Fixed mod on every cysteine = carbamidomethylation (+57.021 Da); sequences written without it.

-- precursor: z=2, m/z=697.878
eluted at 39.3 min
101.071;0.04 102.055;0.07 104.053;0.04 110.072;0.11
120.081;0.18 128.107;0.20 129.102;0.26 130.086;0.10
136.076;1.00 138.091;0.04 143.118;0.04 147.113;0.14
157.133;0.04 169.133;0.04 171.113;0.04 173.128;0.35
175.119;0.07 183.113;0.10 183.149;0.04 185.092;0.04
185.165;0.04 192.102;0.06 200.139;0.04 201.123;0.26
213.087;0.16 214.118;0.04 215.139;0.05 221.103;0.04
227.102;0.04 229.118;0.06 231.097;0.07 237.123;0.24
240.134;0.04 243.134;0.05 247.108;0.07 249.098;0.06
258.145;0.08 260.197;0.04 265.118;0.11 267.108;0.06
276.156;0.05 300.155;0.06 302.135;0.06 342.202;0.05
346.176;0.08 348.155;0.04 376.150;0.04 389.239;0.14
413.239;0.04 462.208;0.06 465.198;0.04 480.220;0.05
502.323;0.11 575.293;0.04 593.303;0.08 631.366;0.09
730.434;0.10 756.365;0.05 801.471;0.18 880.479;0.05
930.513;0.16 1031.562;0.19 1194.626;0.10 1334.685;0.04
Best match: VTYTEAVEILEK, 0.99
Modified residues: none
Elemental formula: C63H103N13O22
Calculated monoisotopic mass: 1393.7341 Da
Explained intensity: 73%
Backbone bonds with an ion: 10 of 11
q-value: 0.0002
Residues whose order the peaks leave open: V1-T2
Peaks accounted for:
- 136.076: Y immonium
- 173.128: a2+
- 129.102: y1-H2O+
- 201.123: b2+
- 237.123: internal TY-CO
- 1031.562: y9+
- 801.471: y7+
- 213.087: internal TE-H2O
- 930.513: y8+
- 147.113: y1+
- 389.239: y3+
- 265.118: internal TY
- 502.323: y4+
- 130.086: y1-NH3+
- 183.113: b2-H2O+
- 1194.626: y10+
- 730.434: y6+
- 631.366: y5+
- 346.176: b3-H2O+
- 258.145: y2-H2O+
- 102.055: E immonium
- 247.108: internal TY-H2O
- 231.097: internal TE
- 300.155: internal EAV
- 229.118: internal VE
- 302.135: internal TEA
- 215.139: internal EI-CO
- 276.156: y2+
- 243.134: internal EI
- 342.202: internal VEI
- 171.113: internal AV
- 465.198: internal YTEA
- 413.239: internal AVEI
- 143.118: internal AV-CO

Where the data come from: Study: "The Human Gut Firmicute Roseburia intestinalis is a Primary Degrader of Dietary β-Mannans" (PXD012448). The biological source of the sample is Roseburia intestinalis L1-82. Experimental condition: strain: L1-82; genome: PRJNA30005; medium: YCFA with 0.5% acetylated galactoglucomannan; time: mid-exponential phase. The digest was prepared with trypsin. Data were collected with HCD fragmentation on Q Exactive.